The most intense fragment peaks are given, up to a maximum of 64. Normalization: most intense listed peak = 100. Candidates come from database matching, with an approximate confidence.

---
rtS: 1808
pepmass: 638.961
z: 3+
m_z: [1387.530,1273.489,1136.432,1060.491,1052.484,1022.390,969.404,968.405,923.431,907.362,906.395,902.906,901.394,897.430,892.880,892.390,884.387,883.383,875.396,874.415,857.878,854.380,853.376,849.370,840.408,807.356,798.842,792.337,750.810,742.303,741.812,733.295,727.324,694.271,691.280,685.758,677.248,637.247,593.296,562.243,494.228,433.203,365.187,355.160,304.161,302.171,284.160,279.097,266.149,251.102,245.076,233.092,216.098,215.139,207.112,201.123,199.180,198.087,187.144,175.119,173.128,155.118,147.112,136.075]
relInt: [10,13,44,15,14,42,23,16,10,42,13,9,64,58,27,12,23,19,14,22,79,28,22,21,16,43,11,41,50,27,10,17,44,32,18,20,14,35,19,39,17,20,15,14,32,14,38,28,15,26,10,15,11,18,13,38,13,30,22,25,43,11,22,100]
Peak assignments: 173.13 (a(2)), 175.12 (y(1)), 187.14 (int. TL-CO), 201.12 (b(2)), 215.14 (int. TL), 284.16 (b(3)-H2O), 302.17 (b(3)), 304.16 (y(2)), 433.20 (y(3)), 562.24 (y(4)), 637.25 (y(10)++), 685.76 (y(11)-NH3++), 694.27 (y(11)++), 741.81 (y(12)-H2O++), 742.30 (y(12)-NH3++), 750.81 (y(12)++), 792.34 (y(6)), 798.84 (y(13)-NH3++), 807.36 (y(13)++), 849.37 (y(14)-NH3++), 857.88 (y(14)++), 892.39 (y(15)-H2O++), 892.88 (y(15)-NH3++), 901.39 (y(15)++), 907.36 (y(7)), 1022.39 (y(8)), 1136.43 (y(9)), 1273.49 (y(10)), 1387.53 (y(11))
ID: LSTLLNHNN(deam)DTEEEER [95%]
PTMs: deamidation on N9 | Elemental formula: C77H123N23O34 | Share of listed intensity explained: 55% | Taxon: Homo sapiens | Order taken from the database: T11-E12

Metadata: This sample is of Homo sapiens origin. Recorded for this sample: strain: K562; treatment: none (nuclear proteome); extract: nuclear extract, FASP digest; method: label-free, SAX fractionation; fraction: SAX pH 3. Protein digestion was performed with trypsin. Fragmentation | HCD.